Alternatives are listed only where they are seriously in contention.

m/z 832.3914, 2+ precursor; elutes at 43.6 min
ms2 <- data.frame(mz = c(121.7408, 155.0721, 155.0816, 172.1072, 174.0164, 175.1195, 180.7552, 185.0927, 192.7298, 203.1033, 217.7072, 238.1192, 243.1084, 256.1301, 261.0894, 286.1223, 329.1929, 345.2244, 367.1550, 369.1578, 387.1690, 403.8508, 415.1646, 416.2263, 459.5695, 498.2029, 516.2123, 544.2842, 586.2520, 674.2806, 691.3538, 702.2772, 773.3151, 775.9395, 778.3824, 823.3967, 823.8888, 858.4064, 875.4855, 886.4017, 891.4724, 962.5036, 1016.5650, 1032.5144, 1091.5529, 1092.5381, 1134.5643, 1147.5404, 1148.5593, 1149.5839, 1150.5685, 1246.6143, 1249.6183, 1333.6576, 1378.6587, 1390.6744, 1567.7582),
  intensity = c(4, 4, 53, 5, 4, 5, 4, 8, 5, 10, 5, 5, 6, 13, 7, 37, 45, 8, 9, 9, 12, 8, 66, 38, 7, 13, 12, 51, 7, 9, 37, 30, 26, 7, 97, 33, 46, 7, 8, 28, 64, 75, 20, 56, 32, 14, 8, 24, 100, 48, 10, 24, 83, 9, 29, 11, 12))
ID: PGMETGEALSFGASPGR
Reliability: 99%
Calculated mass: 1662.7672 Da
Protein match: 182 kDa tankyrase-1-binding protein (TNKS1BP1, Q9C0C2)
Protein's organism: Homo sapiens
Peak annotations:
y1+: 175.1195
y3+: 329.1929
y4+: 416.2263
y6+: 544.2842
y7+: 691.3538
y8+: 778.3824
y9+: 891.4724
y10+: 962.5036
y11+: 1091.5529
y12+: 1148.5593
y13+: 1249.6183
y14+: 1378.6587
b2+: 155.0816
b3+: 286.1223
b4+: 415.1646
b5+: 516.2123
b7+: 702.2772
b8+: 773.3151
b9+: 886.4017
b5-H2O+: 498.2029
a4+: 387.1690
a7+: 674.2806
a9+: 858.4064
internal SP: 185.0927
internal ASP-H2O: 238.1192
internal ASP: 256.1301
internal ME: 261.0894

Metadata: Sample: Homo sapiens. Fragmentation method: HCD.